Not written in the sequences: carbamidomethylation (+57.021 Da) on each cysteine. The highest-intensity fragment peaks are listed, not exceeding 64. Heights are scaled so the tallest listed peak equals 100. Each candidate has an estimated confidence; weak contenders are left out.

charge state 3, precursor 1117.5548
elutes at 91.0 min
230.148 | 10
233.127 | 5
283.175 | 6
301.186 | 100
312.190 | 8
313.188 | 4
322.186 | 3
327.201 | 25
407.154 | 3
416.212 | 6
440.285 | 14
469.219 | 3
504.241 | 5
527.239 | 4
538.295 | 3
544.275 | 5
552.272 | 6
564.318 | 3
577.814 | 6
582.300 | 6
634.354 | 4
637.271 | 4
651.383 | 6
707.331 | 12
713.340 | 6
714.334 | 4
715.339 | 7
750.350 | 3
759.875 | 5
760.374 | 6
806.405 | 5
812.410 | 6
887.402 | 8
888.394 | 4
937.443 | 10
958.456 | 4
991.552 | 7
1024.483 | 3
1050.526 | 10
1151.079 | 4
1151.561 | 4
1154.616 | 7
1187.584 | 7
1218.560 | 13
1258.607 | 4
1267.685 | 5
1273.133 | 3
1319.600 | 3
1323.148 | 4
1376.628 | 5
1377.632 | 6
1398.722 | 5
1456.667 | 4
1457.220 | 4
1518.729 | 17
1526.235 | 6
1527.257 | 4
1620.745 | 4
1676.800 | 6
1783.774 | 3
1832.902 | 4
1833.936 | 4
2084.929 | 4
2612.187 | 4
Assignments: 301.186 y3 +PGK; 416.212 y4 +D; 544.275 y5 +Q; 707.331 y6 +Y; 806.405 y7 +V; 937.443 y8 +M; 469.219 y8^2+; 1050.526 y9 +L; 1187.584 y10 +H; 1258.607 y11 +A; 1518.729 y13 +PY; 759.875 y13^2+; 1676.800 y15 +GT; 312.190 b3 +LPT; 440.285 b4 +K; 651.383 b6 +PN; 991.552 b10; 1154.616 b11 +Y; 577.814 b11^2+; 1267.685 b12 +I; 634.354 b12^2+; 1398.722 b13 +M; 1832.902 b17; 1151.079 b21^2+; 1273.133 b23^2+ +LM; 283.175 y3-H2O; 527.239 y5-NH3; 230.148 TK internal; 322.186 AHL internal; 327.201 PTK internal; 407.154 YQD internal; 504.241 PSGVY internal; 538.295 PTKPN internal; 552.272 PNPSGV internal; 582.300 PYAHL internal; 713.340 PYAHLM internal; 760.374 y13^2+ iso1
Interpretation: LPTKPNPSGVYIMFEGTPYAHLMVYQDPGK
Confidence: very strong
Calculated monoisotopic mass: 3349.6515 Da | Mass error: -2.7 ppm | Matched intensity: 73% | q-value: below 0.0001 | Organism: Nitrospira moscoviensis | Measured neutral mass: 3349.643 Da | Residues whose order the peaks leave open: L1-T3, P5-N6, P7-V10, F14-E15, G16-T17, P18-Y19, P28-K30

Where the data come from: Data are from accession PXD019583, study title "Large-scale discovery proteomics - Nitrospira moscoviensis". Organism: Nitrospira moscoviensis. Experimental condition: run type: fraction series; strain: M-1; genome: NZ_CP011801.1; material: cells; medium: NOB mineral salts medium with nitrite; setting: membrane bioreactor, steady state; extract: soluble protein fraction, high pH reversed-phase fractionated; fraction: high pH fraction 8. The proteins were cleaved with trypsin. These spectra were measured on Q Exactive.